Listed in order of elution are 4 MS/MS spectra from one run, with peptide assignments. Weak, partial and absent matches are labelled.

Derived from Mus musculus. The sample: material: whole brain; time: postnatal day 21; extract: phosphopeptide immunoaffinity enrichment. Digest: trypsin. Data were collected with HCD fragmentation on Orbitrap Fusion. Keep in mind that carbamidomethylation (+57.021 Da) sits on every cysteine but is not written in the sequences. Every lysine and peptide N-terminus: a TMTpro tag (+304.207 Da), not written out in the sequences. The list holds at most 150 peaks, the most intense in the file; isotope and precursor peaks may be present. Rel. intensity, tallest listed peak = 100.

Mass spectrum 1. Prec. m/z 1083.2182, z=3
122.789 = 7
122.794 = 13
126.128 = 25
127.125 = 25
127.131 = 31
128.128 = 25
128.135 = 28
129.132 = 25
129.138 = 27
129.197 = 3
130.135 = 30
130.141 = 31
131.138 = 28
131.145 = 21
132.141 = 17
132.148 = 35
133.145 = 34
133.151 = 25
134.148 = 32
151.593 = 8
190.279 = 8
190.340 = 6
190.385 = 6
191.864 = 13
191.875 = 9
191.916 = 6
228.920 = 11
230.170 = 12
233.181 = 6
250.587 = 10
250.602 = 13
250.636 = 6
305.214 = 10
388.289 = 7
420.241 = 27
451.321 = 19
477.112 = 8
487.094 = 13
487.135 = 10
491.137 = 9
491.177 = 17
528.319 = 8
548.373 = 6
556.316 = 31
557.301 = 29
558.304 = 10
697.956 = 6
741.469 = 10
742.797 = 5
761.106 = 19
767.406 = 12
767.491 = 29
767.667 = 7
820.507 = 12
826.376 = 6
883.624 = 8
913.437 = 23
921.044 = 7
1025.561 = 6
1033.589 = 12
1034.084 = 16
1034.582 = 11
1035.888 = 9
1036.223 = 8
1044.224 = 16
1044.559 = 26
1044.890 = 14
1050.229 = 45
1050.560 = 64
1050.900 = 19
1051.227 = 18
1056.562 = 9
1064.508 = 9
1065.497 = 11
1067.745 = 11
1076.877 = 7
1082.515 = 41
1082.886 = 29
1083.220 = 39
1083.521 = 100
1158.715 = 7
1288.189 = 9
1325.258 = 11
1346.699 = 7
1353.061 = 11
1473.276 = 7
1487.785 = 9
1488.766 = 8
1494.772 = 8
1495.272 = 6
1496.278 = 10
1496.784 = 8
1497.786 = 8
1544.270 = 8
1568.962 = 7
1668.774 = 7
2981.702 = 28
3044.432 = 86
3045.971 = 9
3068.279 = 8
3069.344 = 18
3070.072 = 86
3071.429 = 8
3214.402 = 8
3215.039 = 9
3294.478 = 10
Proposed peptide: N[Deamidated]HPGS[Phospho]DTSPEAEASSGGGGVALKK picked at isotope +1 (prob. 0.90)
Elemental formula: C116[13C]21H224N31[15N]6O50P
Calculated mass: 3245.6387 Da
Bond coverage: 10 of 23
Source protein: Large neutral amino acids transporter small subunit 2 (Slc7a8, Q9QXW9)
Peak labels:
126.128 → tag reporter
127.125 → tag reporter
127.131 → tag reporter
128.128 → tag reporter
128.135 → tag reporter
129.132 → tag reporter
129.138 → tag reporter
130.135 → tag reporter
130.141 → tag reporter
131.138 → tag reporter
131.145 → tag reporter
132.141 → tag reporter
132.148 → tag reporter
133.145 → tag reporter
133.151 → tag reporter
134.148 → tag reporter
305.214 → cleaved tag
420.241 → b1
451.321 → y1
557.301 → b2
558.304 → b2 isotope
697.956 → y9 2+
741.469 → y10 2+
820.507 → y12 2+
883.624 → y2
1033.589 → y16 2+
1034.084 → y16 2+ isotope
1034.582 → y16 2+ 2nd isotope
1050.229 → prec-H3PO4 3+
1050.560 → prec-H3PO4 3+ isotope
1050.900 → prec-H3PO4 3+ 2nd isotope
1051.227 → prec-H3PO4 3+ 3rd isotope
1067.745 → y4
1076.877 → prec-H2O 3+
1082.886 → prec 3+
1083.220 → prec 3+ isotope
1568.962 → y11

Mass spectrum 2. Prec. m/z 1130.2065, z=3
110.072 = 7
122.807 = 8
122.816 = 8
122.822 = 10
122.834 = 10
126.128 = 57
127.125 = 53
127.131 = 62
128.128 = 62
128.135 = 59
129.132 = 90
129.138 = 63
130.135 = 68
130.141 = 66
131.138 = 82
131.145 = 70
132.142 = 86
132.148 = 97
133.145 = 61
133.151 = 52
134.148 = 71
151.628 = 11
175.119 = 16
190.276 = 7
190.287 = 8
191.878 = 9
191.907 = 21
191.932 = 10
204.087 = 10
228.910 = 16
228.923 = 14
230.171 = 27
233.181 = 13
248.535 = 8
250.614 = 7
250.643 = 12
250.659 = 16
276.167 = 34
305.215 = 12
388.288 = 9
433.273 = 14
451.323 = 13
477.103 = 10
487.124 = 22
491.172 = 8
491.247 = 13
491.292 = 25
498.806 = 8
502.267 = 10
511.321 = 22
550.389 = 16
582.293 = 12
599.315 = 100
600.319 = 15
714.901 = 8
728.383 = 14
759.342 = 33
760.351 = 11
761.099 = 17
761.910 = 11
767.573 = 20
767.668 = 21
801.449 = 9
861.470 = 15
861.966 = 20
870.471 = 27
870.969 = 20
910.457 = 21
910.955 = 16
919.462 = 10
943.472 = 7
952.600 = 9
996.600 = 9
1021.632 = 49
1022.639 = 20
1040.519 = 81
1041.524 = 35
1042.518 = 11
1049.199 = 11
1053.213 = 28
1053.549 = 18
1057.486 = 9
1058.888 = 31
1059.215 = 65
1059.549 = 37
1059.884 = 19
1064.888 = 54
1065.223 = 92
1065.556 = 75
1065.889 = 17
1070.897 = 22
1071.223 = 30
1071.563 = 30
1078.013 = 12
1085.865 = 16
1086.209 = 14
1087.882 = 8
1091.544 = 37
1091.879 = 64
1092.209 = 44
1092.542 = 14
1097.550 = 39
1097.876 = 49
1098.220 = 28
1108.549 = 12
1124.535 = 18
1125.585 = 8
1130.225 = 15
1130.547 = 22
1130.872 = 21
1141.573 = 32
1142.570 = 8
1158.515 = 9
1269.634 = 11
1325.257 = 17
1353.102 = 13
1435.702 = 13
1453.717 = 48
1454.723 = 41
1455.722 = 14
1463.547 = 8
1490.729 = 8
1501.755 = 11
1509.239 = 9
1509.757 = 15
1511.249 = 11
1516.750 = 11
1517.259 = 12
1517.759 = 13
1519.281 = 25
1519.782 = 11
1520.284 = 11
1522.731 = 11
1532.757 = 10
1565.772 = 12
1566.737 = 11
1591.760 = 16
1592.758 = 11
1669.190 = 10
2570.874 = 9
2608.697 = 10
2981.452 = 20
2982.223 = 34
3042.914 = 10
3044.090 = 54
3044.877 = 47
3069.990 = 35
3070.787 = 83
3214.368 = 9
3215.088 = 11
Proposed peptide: QKSS[Phospho]PVNNHSS[Phospho]PSQTPALCPPETR picked at isotope +1 (prob. 0.75); else QKSS[Phospho]PVNN[Deamidated]HS[Phospho]SPSQTPALCPPETR (prob. 0.10); else QKSS[Phospho]PVN[Deamidated]NHS[Phospho]SPSQTPALCPPETR (prob. 0.05)
Source protein: Centrosomal protein of 170 kDa (Cep170, Q6A065)
Peak labels (best match):
110.072 → immonium H
126.128 → tag reporter
127.125 → tag reporter
127.131 → tag reporter
128.128 → tag reporter
128.135 → tag reporter
129.132 → tag reporter
129.138 → tag reporter
130.135 → tag reporter
130.141 → tag reporter
131.138 → tag reporter
131.145 → tag reporter
132.142 → tag reporter
132.148 → tag reporter
133.145 → tag reporter
133.151 → tag reporter
134.148 → tag reporter
175.119 → y1
276.167 → y2
305.215 → cleaved tag
433.273 → b1
502.267 → y4
511.321 → b4-H3PO4 2+
582.293 → y5-NH3
599.315 → y5
600.319 → y5 isotope
759.342 → y6
760.351 → y6 isotope
943.472 → y8
952.600 → b3
1021.632 → b4-H3PO4
1022.639 → b4-H3PO4 isotope
1040.519 → y9
1041.524 → y9 isotope
1124.535 → y10-NH3
1141.573 → y10
1142.570 → y10 isotope
1269.634 → y11
1435.702 → y13-H2O
1453.717 → y13
1454.723 → y13 isotope
1455.722 → y13 2nd isotope
1522.731 → y14-H3PO4

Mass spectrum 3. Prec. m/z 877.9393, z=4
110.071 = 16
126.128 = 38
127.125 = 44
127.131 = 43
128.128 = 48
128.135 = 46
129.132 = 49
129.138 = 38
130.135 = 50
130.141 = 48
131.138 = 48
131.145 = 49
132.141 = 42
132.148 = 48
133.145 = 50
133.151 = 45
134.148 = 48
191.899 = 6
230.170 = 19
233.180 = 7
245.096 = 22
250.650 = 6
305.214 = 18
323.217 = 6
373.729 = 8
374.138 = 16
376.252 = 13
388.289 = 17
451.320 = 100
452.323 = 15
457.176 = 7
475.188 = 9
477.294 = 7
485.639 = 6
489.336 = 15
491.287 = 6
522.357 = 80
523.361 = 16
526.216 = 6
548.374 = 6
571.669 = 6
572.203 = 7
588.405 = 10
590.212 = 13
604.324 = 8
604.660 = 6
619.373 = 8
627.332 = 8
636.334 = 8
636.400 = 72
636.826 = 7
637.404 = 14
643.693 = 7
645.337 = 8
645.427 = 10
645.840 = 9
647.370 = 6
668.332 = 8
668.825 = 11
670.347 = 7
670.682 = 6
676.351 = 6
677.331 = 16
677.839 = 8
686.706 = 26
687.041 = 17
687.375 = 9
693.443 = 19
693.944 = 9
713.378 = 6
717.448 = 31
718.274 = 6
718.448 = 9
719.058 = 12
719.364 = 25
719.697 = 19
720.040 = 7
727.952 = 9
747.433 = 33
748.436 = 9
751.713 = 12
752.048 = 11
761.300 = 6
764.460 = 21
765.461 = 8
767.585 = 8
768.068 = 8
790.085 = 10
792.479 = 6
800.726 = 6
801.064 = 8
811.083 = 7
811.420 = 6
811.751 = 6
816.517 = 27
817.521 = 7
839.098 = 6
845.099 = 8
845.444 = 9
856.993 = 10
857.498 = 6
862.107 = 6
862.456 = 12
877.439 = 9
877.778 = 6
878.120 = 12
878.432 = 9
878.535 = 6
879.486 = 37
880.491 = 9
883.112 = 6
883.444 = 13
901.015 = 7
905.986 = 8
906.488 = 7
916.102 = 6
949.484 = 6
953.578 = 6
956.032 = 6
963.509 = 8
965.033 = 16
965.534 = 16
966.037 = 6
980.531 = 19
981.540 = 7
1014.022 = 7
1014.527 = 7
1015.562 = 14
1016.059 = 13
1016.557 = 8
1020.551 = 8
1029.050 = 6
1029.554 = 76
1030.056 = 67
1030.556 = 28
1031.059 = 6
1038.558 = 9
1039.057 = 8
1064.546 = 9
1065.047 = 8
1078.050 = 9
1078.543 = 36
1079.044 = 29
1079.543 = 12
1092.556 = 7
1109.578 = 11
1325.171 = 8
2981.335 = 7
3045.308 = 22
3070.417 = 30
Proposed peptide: ALVEVHKS[Phospho]EESEEPM[Oxidation]ETDQNAK (prob. 0.99)
Elemental formula: C127[13C]21H242N31[15N]6O55PS
Calculated mass: 3507.7262 Da
Bond coverage: 17 of 21
Source protein: Heat shock 70 kDa protein 4 (Hspa4, Q61316)
Peak labels:
110.071 → immonium H
126.128 → tag reporter
127.125 → tag reporter
127.131 → tag reporter
128.128 → tag reporter
128.135 → tag reporter
129.132 → tag reporter
129.138 → tag reporter
130.135 → tag reporter
130.141 → tag reporter
131.138 → tag reporter
131.145 → tag reporter
132.141 → tag reporter
132.148 → tag reporter
133.145 → tag reporter
133.151 → tag reporter
134.148 → tag reporter
245.096 → int. PM[Oxidation]
305.214 → cleaved tag
374.138 → int. EPM[Oxidation]
376.252 → b1
451.320 → y1
452.323 → y1 isotope
475.188 → int. PM[Oxidation]ET
477.294 → b6 2+
489.336 → b2
522.357 → y2
523.361 → y2 isotope
588.405 → b3
590.212 → int. PM[Oxidation]ETD
604.324 → b10 3+
604.660 → b10 3+ isotope
619.373 → y3-NH3
636.400 → y3
637.404 → y3 isotope
645.337 → y9-CH4SO 2+
645.840 → y9-CH4SO 2+ isotope
668.332 → y9-H2O 2+
668.825 → y9-NH3 2+
676.351 → b12 3+
677.331 → y9 2+
677.839 → y9 2+ isotope
693.443 → b7 2+
693.944 → b7 2+ isotope
717.448 → b4
718.274 → int. PM[Oxidation]ETDQ
718.448 → b4 isotope
719.364 → b13 3+
719.697 → b13 3+ isotope
727.952 → b8-H3PO4 2+
747.433 → y4-NH3
748.436 → y4-NH3 isotope
751.713 → b14 3+
752.048 → b14 3+ isotope
764.460 → y4
765.461 → y4 isotope
792.479 → b9-H3PO4 2+
800.726 → b15 3+
801.064 → b15 3+ isotope
816.517 → b5
817.521 → b5 isotope
856.993 → b10-H3PO4 2+
857.498 → b10-H3PO4 2+ isotope
862.456 → y5-NH3
905.986 → b10 2+
906.488 → b10 2+ isotope
953.578 → b6
963.509 → y6-NH3
965.033 → b12-H3PO4 2+
965.534 → b12-H3PO4 2+ isotope
966.037 → b12-H3PO4 2+ 2nd isotope
980.531 → y6
981.540 → y6 isotope
1014.022 → b12 2+
1014.527 → b12 2+ isotope
1029.554 → b13-H3PO4 2+
1030.056 → b13-H3PO4 2+ isotope
1030.556 → b13-H3PO4 2+ 2nd isotope
1031.059 → b13-H3PO4 2+ 3rd isotope
1078.543 → b13 2+
1079.044 → b13 2+ isotope
1079.543 → b13 2+ 2nd isotope
1092.556 → y7-NH3
1109.578 → y7

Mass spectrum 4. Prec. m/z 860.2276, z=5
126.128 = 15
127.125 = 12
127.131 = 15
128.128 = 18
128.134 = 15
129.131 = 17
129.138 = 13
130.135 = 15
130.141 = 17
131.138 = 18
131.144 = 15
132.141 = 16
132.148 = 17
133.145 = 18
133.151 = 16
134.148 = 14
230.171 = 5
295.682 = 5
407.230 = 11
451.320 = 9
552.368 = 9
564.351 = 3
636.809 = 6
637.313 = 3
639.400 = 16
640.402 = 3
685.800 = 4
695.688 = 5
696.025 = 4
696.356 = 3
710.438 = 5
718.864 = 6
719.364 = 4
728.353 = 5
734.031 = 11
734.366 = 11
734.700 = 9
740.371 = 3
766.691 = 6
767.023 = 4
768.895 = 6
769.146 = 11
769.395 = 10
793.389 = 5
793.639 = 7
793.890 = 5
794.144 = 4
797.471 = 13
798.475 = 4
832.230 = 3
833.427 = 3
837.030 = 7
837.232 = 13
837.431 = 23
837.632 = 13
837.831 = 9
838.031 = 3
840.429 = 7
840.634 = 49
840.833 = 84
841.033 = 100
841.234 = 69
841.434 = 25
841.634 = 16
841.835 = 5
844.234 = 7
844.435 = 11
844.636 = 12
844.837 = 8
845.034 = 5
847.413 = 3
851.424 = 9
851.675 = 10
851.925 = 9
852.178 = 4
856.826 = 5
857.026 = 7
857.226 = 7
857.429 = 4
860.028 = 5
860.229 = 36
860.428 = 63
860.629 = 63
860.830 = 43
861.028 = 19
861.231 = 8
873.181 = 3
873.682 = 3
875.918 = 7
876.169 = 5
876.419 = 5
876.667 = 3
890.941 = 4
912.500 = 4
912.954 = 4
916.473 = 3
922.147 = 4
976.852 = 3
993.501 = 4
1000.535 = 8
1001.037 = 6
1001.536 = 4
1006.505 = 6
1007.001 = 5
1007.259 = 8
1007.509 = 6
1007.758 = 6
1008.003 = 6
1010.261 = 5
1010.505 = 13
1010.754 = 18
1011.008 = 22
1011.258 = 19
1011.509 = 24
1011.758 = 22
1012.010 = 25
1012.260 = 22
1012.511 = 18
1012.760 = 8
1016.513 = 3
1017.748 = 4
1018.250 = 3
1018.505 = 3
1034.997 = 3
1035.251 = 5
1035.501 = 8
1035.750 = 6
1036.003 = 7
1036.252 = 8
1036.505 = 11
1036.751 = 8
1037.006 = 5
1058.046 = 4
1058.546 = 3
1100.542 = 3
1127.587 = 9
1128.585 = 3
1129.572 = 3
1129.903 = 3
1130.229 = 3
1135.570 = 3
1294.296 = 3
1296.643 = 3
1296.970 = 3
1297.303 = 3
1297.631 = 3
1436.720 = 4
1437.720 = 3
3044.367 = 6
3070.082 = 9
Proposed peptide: ERPGS[Phospho]TGEGDLVSLREN[Deamidated]DMKPPDNTDSASTK (prob. 0.70); else ERPGS[Phospho]TGEGDLVSLRENDMKPPDNTDSASTK picked at isotope +1 (prob. 0.15)
The extra dalton could be deamidation or an isotope peak.
Source protein: G protein-regulated inducer of neurite outgrowth 1 (Gprin1, Q3UNH4)
Peak labels (best match):
126.128 → tag reporter
127.125 → tag reporter
127.131 → tag reporter
128.128 → tag reporter
128.134 → tag reporter
129.131 → tag reporter
129.138 → tag reporter
130.135 → tag reporter
130.141 → tag reporter
131.138 → tag reporter
131.144 → tag reporter
132.141 → tag reporter
132.148 → tag reporter
133.145 → tag reporter
133.151 → tag reporter
134.148 → tag reporter
295.682 → b2 2+
407.230 → b5-H3PO4 2+
451.320 → y1
552.368 → y2
636.809 → b10-H3PO4 2+
637.313 → b10-H3PO4 2+ isotope
639.400 → y3
640.402 → y3 isotope
685.800 → b10 2+
710.438 → y4
718.864 → y11 2+
719.364 → y11 2+ isotope
728.353 → b17 3+
766.691 → b18 3+
767.023 → b18 3+ isotope
797.471 → y5
798.475 → y5 isotope
840.634 → prec-H3PO4 5+
840.833 → prec-H3PO4 5+ isotope
841.033 → prec-H3PO4 5+ 2nd isotope
841.234 → prec-H3PO4 5+ 3rd isotope
856.826 → prec-NH3 5+
857.026 → prec-NH3 5+ isotope
857.226 → prec-NH3 5+ 2nd isotope
857.429 → prec-NH3 5+ 3rd isotope
860.229 → prec 5+
860.428 → prec 5+ isotope
860.629 → prec 5+ 2nd isotope
860.830 → prec 5+ 3rd isotope
912.500 → y6
1000.535 → y13 2+
1001.037 → y13 2+ isotope
1001.536 → y13 2+ 2nd isotope
1058.046 → y14 2+
1058.546 → y14 2+ isotope
1100.542 → b18-H3PO4 2+
1127.587 → y8
1128.585 → y8 isotope
1129.572 → y26 3+
1129.903 → y26 3+ isotope
1130.229 → y26 3+ 2nd isotope
1436.720 → y11
1437.720 → y11 isotope